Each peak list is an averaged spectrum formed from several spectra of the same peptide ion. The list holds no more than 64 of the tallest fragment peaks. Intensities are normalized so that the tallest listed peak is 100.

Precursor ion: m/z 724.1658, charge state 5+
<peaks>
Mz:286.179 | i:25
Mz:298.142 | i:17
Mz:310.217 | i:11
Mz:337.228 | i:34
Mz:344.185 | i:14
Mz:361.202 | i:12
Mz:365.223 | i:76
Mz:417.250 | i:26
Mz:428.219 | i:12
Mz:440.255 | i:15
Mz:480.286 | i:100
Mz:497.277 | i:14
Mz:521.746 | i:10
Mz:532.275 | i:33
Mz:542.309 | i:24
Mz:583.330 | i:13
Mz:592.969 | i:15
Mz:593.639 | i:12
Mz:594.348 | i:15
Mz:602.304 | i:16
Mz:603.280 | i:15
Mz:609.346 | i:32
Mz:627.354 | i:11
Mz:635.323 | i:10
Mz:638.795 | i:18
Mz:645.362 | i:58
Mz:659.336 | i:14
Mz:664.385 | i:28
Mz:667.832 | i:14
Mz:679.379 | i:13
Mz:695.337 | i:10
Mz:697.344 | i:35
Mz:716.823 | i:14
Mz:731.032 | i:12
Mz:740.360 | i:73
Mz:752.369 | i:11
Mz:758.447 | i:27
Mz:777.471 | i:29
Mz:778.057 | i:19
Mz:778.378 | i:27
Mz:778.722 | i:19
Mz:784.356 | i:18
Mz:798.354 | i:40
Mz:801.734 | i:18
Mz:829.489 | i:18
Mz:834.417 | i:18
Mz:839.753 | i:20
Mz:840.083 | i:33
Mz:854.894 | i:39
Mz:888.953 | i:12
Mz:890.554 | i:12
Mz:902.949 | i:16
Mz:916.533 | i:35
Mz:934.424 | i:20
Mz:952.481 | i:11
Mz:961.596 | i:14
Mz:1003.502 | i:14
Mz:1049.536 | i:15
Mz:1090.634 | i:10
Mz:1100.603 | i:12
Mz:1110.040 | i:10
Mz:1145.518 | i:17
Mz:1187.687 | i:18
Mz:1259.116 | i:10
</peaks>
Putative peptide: HMRELLTQMGHLYGHVADELANPSSAILDIER [confident, 99%]
PTMs: none
Elemental formula: C156H250N46O49S2
Theoretical neutral mass: 3615.7926 Da
Cleavages seen: 14 of 31
Fragment annotation: 417.250 [y(3)+], 428.219 [internal-ELAN], 532.275 [y(4)+], 602.304 [b(15)+++], 627.354 [y(5)-H2O+], 635.323 [b(16)+++], 645.362 [y(5)+], 667.832 [b(11)++], 697.344 [b(18)+++], 740.360 [b(19)+++], 758.447 [y(6)+], 778.057 [b(20)+++], 778.378 [b(20)+++ 13C], 778.722 [b(20)+++ 13C2], 801.734 [b(21)+++], 829.489 [y(7)+], 834.417 [b(14)++], 839.753 [b(22)+++], 840.083 [b(22)+++ 13C], 902.949 [b(15)++], 952.481 [b(16)++], 1100.603 [y(10)+], 1110.040 [b(19)++], 1259.116 [b(22)++]

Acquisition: The sample derives from Escherichia coli. The data were collected using HCD fragmentation.